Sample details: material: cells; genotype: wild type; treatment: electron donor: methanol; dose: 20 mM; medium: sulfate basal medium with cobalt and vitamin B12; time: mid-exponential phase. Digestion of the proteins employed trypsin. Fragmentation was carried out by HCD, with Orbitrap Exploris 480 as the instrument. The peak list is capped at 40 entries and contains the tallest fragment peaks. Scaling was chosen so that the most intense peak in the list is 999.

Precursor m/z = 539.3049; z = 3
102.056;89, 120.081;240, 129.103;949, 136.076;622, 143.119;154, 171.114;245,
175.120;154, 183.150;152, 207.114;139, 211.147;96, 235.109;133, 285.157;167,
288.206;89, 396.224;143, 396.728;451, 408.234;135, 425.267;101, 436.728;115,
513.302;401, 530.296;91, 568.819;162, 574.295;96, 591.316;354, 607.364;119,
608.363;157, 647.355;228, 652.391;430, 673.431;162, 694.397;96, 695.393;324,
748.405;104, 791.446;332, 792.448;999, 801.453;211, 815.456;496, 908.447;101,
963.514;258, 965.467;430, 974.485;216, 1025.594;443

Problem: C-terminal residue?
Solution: R, arginine.

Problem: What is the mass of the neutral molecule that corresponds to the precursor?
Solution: The expression (m/z − 1.00728) × 3 evaluates to 1614.893 Da.

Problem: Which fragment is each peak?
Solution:
immonium E 102.056
immonium Y 136.076
y1 175.120
b2-NH3 211.147
y2 288.206
y6²⁺ 408.234
y3 425.267
y8²⁺ 513.302
b9-H2O²⁺ 530.296
y9-H2O²⁺ 568.819
b5-NH3 574.295
b5 591.316
y5 652.391
b7 801.453
y6 815.456
y8 1025.594

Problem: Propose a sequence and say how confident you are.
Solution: KVAYEPLYLNHLR
Certainty: secure

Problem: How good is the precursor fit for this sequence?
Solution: The m/z calculates to 539.3033, so the error is +2.9 ppm.

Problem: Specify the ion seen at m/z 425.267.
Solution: The signal at m/z 425.267 corresponds to y3, namely the last 3 residues (HLR), charge 1+.

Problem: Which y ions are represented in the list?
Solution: y1, y2, y3, y5, y6 and y8.

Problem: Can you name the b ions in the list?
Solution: b5 and b7.